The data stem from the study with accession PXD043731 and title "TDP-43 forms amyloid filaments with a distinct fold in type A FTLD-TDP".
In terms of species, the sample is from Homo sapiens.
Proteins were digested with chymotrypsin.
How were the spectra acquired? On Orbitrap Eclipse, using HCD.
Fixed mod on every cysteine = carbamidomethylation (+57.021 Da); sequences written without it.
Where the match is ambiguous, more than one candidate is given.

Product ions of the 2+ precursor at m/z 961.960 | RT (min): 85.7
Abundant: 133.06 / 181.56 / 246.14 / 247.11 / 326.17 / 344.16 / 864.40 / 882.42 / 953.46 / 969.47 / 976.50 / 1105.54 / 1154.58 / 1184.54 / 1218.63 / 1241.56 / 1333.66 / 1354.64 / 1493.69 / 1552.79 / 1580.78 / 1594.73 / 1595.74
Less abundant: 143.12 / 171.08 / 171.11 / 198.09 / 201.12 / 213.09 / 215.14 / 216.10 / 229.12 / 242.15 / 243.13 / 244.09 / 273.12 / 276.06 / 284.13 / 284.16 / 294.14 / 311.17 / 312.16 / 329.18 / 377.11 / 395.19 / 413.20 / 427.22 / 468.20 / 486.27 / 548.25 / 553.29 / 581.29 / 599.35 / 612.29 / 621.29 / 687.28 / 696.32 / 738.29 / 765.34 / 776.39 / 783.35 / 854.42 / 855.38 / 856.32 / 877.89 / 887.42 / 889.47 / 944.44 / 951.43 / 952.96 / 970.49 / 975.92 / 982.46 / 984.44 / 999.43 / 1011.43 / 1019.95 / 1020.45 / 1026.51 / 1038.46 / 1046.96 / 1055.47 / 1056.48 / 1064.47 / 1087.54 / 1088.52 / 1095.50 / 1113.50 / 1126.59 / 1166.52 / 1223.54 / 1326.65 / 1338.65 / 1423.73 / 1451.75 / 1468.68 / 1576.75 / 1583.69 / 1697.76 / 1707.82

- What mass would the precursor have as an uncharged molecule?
  Using (m/z − 1.00728) × 2, the mass is 1921.905 Da.

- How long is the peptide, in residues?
  The peptide has 17 residues.

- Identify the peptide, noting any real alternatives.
  1. QSLTCDLESLRGTNESL | near certain

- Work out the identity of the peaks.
  1493.69 [y13], 1105.54 [y10], 1595.74 [y14 isotope], 976.50 [y9], 1333.66 [y12], 1594.73 [y14], 953.46 [p-NH3++], 1218.63 [y11], 413.20 [b4-NH3], 216.10 [b2], 311.17 [b3-H2O], 952.96 [p-H2O++], 486.27 [int ESLR], 329.18 [b3], 1707.82 [y15], 776.39 [y7], 854.42 [y15++], 198.09 [b2-H2O], 312.16 [b3-NH3], 201.12 [y2-H2O], 377.11 [int TCD], 1087.54 [y10-H2O], 687.28 [b6-H2O], 889.47 [y8], 1088.52 [y10-NH3], 273.12 [int GTN]

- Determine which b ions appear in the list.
  b2 and b3.

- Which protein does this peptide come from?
  Glial fibrillary acidic protein (GFAP, P14136), residues 290 to 306.

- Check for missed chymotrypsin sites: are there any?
  3, on the C-terminal side of L3, L7 and L10.